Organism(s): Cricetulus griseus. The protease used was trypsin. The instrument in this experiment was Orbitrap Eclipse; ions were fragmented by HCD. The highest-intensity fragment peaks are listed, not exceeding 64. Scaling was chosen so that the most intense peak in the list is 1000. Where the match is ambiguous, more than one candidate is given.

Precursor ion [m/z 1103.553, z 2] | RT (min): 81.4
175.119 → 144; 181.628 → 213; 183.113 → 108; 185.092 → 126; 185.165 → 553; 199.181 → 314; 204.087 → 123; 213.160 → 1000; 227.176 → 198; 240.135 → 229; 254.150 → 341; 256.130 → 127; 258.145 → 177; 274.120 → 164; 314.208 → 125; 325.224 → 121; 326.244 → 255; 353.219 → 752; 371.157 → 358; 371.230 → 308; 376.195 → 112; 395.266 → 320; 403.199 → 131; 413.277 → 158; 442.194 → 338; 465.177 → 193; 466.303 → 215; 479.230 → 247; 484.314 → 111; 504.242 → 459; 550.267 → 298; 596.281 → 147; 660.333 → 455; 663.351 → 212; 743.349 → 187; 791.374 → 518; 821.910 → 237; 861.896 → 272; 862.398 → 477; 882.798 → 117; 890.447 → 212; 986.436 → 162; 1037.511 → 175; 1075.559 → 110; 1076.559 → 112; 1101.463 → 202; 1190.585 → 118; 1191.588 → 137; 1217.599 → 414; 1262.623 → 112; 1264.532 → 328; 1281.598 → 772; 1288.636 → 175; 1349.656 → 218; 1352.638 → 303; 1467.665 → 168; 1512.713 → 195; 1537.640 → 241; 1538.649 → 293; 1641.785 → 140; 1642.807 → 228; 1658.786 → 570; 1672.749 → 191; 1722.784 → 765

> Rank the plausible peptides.
VIISAPSADAPM[Oxidation]FVMGVNQDK
Assignment confidence: 99%
Other candidates: -

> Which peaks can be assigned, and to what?
a2 = 185.165; b2 = 213.160; internal SAP = 256.130; internal IIS = 314.208; b3 = 326.244; internal PSAD = 371.157; b4-H2O = 395.266; b4 = 413.277; internal PSADA = 442.194; b5-H2O = 466.303; b5 = 484.314; y4 = 504.242; y6 = 660.333; y7 = 791.374; y16++ = 861.896; y16++ 13C = 862.398; y8 = 890.447; y9 = 1037.511; y11-CH4SO = 1217.599; y11 = 1281.598; y12-CH4SO = 1288.636; y12 = 1352.638; y13 = 1467.665; y16-CH4SO = 1658.786; y16 = 1722.784

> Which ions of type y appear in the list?
y4, y6, y7, y8, y9, y11, y12, y13 and y16.